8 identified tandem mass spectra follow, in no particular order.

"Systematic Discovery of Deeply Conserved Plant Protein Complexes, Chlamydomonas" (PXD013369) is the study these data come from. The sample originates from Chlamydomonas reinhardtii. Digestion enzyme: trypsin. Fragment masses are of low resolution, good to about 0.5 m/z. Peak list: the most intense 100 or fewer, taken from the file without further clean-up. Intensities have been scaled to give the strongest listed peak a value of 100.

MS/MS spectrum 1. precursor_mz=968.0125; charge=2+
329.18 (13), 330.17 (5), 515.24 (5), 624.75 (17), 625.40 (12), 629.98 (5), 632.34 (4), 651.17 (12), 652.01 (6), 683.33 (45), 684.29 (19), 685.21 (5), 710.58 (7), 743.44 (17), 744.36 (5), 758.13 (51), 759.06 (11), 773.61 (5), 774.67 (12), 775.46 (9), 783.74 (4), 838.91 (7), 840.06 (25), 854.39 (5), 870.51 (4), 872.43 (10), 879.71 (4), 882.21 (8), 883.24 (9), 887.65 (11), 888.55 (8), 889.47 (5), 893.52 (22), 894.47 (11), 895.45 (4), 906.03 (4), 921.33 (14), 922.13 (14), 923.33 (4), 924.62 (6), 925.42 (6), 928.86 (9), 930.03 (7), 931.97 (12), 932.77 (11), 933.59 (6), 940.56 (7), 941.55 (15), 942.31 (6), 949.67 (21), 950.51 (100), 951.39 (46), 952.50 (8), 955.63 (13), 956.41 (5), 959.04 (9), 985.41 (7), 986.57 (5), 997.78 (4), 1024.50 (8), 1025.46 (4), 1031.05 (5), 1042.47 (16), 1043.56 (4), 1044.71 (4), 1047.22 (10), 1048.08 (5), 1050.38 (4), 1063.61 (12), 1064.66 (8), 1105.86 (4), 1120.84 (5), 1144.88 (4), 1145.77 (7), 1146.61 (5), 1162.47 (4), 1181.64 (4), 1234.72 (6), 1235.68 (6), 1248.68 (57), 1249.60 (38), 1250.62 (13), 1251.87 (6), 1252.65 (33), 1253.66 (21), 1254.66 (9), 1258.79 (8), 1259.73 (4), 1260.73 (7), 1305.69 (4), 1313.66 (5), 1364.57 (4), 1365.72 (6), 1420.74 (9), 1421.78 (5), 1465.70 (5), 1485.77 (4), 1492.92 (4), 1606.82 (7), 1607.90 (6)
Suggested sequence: ASVVLTDGELGPIPAADPGR
Match confidence: 99%
Competing matches: n/a
Calculated monoisotopic mass: 1934.0109 Da
Observed mass: 1934.010 Da
Residues whose order the peaks leave open: A1-L5, P12-I13, P14-A15, A16-D17, P18-R20
Interpreted peaks:
mz,ion
329.18,y3
515.24,y5
625.40,y13^2
683.33,y7
684.29,y7 M+1
743.44,b8
744.36,b8 M+1
854.39,b9-H2O
872.43,b9
893.52,y9
894.47,y9 M+1
950.51,y10
951.39,y10 M+1
959.04,parent-H2O^2
985.41,b10
986.57,b10 M+1
1024.50,b11-H2O
1025.46,b11-H2O M+1
1042.47,b11
1043.56,b11 M+1
1063.61,y11
1064.66,y11 M+1
1234.72,b13-H2O
1249.60,y13
1250.62,y13 M+1
1252.65,b13
1253.66,b13 M+1
1364.57,y14
1420.74,b15
1421.78,b15 M+1
1465.70,y15
1606.82,b17
1607.90,b17 M+1

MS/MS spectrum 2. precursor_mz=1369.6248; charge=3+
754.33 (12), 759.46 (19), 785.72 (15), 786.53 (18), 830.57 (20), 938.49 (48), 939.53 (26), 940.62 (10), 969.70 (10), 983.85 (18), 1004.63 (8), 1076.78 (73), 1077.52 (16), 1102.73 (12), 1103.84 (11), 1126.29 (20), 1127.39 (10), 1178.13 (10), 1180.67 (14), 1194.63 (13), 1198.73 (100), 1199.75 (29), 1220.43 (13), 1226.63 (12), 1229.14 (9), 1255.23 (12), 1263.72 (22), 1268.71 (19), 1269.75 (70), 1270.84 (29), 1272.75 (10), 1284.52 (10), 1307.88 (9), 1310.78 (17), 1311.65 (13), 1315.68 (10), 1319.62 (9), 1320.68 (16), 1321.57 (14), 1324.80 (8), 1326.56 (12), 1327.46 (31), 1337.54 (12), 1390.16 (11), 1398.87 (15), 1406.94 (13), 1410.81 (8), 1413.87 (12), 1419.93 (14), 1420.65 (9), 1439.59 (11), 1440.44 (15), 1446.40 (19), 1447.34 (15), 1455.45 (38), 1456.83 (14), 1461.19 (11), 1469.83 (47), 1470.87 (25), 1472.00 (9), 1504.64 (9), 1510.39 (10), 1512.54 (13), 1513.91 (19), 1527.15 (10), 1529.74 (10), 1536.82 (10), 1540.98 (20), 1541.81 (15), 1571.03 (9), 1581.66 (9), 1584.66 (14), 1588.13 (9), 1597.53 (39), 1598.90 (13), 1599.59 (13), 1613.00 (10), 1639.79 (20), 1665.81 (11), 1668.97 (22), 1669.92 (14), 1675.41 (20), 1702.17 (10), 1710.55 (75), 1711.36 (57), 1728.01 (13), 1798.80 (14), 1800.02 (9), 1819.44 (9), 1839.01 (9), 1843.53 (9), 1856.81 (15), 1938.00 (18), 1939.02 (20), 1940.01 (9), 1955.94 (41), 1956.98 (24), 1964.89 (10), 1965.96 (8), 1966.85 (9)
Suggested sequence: EGDEEKPEGEEVKAAEEVPAGEEGAAAEAPAAEAPKEEEK
Match confidence: 99%
Competing matches: n/a
Calculated monoisotopic mass: 4105.8611 Da
Observed mass: 4105.853 Da
Residues whose order the peaks leave open: E1-E4, E5-K6, P7-E8, G9-K13, P19-E23, G24-A25, P30-E33, P35-K40
Interpreted peaks:
mz,ion
759.46,y6
830.57,y7
1076.78,y22^2
1126.29,y23^2
1180.67,y11-H2O
1198.73,y11
1199.75,y11 M+1
1255.23,y25^2
1269.75,y12
1270.84,y12 M+1
1319.62,b26^2
1398.87,y13
1419.93,b28^2
1455.45,b29^2
1456.83,b13
1469.83,y14
1470.87,y14 M+1
1540.98,y15
1541.81,y15 M+1
1597.53,y32^2
1598.90,b15
1668.97,y17
1669.92,y17 M+1
1710.55,y34^2
1839.01,y36^2
1938.00,b18-H2O
1939.02,b18-H2O M+1
1955.94,b18
1956.98,b18 M+1

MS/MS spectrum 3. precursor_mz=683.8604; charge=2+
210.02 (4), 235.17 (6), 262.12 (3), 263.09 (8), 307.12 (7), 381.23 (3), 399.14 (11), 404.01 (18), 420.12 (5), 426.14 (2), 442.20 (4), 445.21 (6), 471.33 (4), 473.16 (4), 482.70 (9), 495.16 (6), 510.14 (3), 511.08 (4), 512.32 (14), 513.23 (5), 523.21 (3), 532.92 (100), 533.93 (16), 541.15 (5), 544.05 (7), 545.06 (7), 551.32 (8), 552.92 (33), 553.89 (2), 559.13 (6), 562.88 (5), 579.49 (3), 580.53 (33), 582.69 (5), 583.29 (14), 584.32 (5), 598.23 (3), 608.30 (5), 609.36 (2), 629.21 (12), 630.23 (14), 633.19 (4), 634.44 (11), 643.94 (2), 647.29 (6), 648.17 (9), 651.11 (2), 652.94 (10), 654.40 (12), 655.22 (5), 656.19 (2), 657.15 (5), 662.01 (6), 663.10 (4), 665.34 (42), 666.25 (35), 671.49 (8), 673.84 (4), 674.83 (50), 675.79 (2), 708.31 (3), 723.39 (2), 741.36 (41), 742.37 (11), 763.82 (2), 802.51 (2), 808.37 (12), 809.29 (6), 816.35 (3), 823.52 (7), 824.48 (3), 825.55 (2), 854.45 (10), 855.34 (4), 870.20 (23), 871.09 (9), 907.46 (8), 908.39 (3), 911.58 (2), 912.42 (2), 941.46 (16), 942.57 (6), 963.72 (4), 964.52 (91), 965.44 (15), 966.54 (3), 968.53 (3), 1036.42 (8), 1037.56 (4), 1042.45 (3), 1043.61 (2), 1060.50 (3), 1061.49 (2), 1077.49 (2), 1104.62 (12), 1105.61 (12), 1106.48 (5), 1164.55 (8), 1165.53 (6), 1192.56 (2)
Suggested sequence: VYYSISAAIHSR
Match confidence: 99%
Competing matches: n/a
Calculated monoisotopic mass: 1365.7041 Da
Observed mass: 1365.706 Da
Residues whose order the peaks leave open: none
Interpreted peaks:
mz,ion
235.17,a2
262.12,y2
263.09,b2
381.23,y3-H2O
399.14,y3
426.14,b3
512.32,y4
513.23,b4
552.92,y10^2
583.29,y5
584.32,y5 M+1
598.23,a5
608.30,b5-H2O
609.36,b5-H2O M+1
634.44,y11^2
654.40,y6
655.22,y6 M+1
674.83,parent-H2O^2
723.39,y7-H2O
741.36,y7
742.37,y7 M+1
854.45,y8
941.46,y9
942.57,y9 M+1
968.53,b9
1077.49,a10
1104.62,y10
1164.55,a11
1192.56,b11

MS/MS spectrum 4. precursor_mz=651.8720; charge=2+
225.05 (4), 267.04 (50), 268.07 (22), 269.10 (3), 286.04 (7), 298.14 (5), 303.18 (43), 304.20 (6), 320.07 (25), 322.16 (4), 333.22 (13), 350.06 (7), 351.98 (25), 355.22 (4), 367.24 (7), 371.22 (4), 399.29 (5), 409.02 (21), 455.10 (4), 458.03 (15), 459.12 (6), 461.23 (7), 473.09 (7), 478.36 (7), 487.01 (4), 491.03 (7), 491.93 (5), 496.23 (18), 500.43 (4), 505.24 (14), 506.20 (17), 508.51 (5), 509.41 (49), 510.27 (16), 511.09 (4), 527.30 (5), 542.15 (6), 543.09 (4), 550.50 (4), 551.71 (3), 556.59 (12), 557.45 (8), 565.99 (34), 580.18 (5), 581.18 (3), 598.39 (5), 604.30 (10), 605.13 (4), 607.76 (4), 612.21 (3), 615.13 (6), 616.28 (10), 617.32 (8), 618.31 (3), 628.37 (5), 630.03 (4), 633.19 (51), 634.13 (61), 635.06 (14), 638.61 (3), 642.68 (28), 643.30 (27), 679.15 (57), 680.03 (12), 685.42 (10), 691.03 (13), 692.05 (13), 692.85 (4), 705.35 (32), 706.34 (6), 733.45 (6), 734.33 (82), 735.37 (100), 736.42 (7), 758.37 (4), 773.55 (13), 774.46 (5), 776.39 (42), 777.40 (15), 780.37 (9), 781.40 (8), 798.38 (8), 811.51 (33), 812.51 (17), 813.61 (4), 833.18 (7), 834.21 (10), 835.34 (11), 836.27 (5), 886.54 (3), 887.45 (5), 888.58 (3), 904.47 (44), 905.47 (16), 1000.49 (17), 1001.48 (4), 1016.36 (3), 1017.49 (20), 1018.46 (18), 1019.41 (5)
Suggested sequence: ATLLQATVSDKR
Match confidence: 99%
Competing matches: n/a
Calculated monoisotopic mass: 1301.7303 Da
Observed mass: 1301.729 Da
Residues whose order the peaks leave open: S9-D10, K11-R12
Interpreted peaks:
mz,ion
303.18,y2
371.22,a4
399.29,b4
505.24,y4
509.41,y9^2
527.30,b5
565.99,y10^2
598.39,b6
604.30,y5
605.13,y5 M+1
616.28,y11^2
642.68,parent-H2O^2
705.35,y6
706.34,y6 M+1
758.37,y7-H2O
776.39,y7
777.40,y7 M+1
780.37,b8-H2O
798.38,b8
886.54,y8-H2O
887.45,y8-NH3
904.47,y8
905.47,y8 M+1
1000.49,b10
1001.48,b10 M+1
1017.49,y9

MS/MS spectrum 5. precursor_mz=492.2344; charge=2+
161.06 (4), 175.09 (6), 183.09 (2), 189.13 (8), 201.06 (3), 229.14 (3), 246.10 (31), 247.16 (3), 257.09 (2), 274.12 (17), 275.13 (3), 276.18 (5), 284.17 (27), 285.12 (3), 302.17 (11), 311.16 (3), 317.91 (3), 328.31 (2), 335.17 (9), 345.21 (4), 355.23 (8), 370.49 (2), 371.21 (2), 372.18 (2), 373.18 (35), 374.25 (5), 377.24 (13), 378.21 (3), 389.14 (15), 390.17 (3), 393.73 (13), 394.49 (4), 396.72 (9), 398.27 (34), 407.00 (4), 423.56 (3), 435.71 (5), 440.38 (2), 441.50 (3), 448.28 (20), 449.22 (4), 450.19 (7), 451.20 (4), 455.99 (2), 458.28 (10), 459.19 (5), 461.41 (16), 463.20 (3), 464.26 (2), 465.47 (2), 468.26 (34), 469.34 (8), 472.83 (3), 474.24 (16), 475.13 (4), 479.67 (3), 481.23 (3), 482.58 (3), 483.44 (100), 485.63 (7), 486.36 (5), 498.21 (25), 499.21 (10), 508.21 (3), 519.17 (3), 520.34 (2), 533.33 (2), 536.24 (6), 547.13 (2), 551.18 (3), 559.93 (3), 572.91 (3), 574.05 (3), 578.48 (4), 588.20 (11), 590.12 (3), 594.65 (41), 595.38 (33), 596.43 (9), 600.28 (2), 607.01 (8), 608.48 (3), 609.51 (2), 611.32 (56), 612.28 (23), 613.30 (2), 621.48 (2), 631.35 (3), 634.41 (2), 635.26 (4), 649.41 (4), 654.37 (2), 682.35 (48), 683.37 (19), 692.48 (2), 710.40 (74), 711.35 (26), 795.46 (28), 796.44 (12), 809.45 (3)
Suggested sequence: C[Carbamidomethyl]LDFATTR
Match confidence: 99%
Competing matches: n/a
Calculated monoisotopic mass: 982.4542 Da
Observed mass: 982.454 Da
Residues whose order the peaks leave open: C1-L2
Interpreted peaks:
mz,ion
175.09,y1
246.10,a2
274.12,b2
276.18,y2
371.21,b3-H2O
377.24,y3
378.21,y3 M+1
389.14,b3
390.17,b3 M+1
448.28,y4
449.22,y4 M+1
483.44,parent-H2O^2
536.24,b4
595.38,y5
596.43,y5 M+1
710.40,y6
711.35,y6 M+1
809.45,b7

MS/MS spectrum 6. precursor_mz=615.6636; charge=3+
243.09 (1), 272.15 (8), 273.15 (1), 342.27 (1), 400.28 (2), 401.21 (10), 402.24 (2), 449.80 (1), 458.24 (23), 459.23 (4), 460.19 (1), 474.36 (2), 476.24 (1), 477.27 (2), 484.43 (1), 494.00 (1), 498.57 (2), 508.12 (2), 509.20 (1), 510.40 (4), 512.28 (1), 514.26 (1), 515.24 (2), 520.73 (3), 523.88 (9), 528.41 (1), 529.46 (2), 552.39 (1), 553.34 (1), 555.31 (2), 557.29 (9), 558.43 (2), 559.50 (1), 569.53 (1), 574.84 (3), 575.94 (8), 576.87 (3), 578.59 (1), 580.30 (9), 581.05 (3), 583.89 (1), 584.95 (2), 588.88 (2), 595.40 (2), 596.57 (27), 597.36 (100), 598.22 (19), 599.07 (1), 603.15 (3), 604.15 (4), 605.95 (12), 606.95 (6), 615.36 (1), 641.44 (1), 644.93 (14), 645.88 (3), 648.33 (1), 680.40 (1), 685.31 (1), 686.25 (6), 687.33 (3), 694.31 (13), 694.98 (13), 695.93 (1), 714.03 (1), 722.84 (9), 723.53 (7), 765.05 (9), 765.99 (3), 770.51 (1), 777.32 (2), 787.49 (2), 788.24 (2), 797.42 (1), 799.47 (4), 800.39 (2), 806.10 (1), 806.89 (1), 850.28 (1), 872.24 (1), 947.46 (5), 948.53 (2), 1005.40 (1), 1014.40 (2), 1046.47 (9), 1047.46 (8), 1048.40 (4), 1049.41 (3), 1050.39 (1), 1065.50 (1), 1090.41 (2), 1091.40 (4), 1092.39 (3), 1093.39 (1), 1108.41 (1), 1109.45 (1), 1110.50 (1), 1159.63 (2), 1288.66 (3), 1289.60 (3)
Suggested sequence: YAIQTAEGLVLEVGEPR
Match confidence: 99%
Competing matches: n/a
Calculated monoisotopic mass: 1843.9680 Da
Observed mass: 1843.969 Da
Residues whose order the peaks leave open: Y1-E7, G8-L9, P16-R17
Interpreted peaks:
mz,ion
272.15,y2
400.28,y7^2
401.21,y3
402.24,y3 M+1
458.24,y4
523.88,b10^2
557.29,y5
558.43,y5 M+1
580.30,b11^2
644.93,b12^2
686.25,y6
687.33,y6 M+1
694.31,b13^2
722.84,b14^2
777.32,b7
799.47,y7
800.39,y7 M+1
947.46,b9
948.53,b9 M+1
1046.47,b10
1047.46,b10 M+1
1288.66,b12

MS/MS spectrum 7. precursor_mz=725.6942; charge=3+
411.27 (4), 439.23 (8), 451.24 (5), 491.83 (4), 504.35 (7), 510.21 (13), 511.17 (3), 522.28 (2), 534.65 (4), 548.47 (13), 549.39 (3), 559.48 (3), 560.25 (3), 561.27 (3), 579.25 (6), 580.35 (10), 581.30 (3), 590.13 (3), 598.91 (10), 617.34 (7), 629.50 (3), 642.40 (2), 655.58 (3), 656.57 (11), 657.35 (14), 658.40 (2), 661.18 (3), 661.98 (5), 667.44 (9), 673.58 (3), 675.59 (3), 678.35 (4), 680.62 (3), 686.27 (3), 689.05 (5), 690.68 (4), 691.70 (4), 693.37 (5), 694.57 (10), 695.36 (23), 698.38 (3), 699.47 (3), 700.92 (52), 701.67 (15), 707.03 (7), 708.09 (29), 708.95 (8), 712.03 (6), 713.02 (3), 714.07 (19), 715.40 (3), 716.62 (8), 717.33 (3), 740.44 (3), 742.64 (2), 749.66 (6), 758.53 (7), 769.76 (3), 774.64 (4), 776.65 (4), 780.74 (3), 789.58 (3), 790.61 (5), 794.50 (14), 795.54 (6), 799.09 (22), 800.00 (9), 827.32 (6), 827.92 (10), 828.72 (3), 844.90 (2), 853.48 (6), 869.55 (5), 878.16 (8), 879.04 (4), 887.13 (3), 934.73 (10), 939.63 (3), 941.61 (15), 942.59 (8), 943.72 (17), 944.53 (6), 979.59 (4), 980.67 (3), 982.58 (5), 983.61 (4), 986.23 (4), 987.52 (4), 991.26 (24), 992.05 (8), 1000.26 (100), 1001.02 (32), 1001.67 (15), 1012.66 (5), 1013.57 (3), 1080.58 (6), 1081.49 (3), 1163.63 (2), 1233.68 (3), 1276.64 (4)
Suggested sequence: ASHSILMELLTDEGVGTMITG
Match confidence: 99%
Competing matches: n/a
Calculated monoisotopic mass: 2174.0599 Da
Observed mass: 2174.061 Da
Residues whose order the peaks leave open: A1-L9, E13-G14, T20-G21
Interpreted peaks:
mz,ion
522.28,y5
548.47,b10^2
579.25,y6
598.91,b11^2
656.57,b12^2
678.35,y7
799.09,b15^2
878.16,b17^2
934.73,b18-H2O^2
943.72,b18^2
979.59,y10
980.67,y10 M+1
982.58,b9
983.61,b9 M+1
991.26,b19-H2O^2
1000.26,b19^2
1080.58,y11
1081.49,y11 M+1

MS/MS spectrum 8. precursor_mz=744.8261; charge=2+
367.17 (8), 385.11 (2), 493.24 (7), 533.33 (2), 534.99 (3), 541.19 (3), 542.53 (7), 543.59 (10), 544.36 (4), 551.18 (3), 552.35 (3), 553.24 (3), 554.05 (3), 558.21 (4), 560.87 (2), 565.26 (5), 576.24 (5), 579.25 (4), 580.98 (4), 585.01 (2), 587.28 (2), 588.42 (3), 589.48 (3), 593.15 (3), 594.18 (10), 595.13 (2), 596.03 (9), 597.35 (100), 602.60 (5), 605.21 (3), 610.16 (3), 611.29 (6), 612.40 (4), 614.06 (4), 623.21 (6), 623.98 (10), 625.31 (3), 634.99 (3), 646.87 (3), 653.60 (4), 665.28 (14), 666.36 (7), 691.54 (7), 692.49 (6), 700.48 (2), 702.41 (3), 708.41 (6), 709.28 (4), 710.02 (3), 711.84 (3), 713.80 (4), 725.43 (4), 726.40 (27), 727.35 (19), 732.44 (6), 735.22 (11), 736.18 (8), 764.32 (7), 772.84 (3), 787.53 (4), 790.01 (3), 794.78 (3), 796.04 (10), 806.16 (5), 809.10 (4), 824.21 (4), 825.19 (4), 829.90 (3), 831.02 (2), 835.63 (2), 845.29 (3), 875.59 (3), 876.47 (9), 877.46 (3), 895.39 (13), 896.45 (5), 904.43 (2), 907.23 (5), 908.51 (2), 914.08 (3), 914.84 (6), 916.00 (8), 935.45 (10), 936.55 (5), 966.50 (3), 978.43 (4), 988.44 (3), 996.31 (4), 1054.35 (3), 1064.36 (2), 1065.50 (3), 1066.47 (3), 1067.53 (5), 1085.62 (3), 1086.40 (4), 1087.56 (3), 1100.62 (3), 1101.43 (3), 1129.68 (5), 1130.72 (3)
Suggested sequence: EEYTAMVATGNM[Oxidation]R
Match confidence: 90%
Competing matches: n/a
Calculated monoisotopic mass: 1487.6385 Da
Observed mass: 1487.638 Da
Residues whose order the peaks leave open: E1-Y3, A5-M6, A8-T9, G10-R13
Interpreted peaks:
mz,ion
493.24,y4
594.18,b5 or y5
665.28,y6
666.36,y6 M+1
764.32,y7
895.39,y8 or b8
966.50,y9
978.43,b9-H2O
1067.53,y10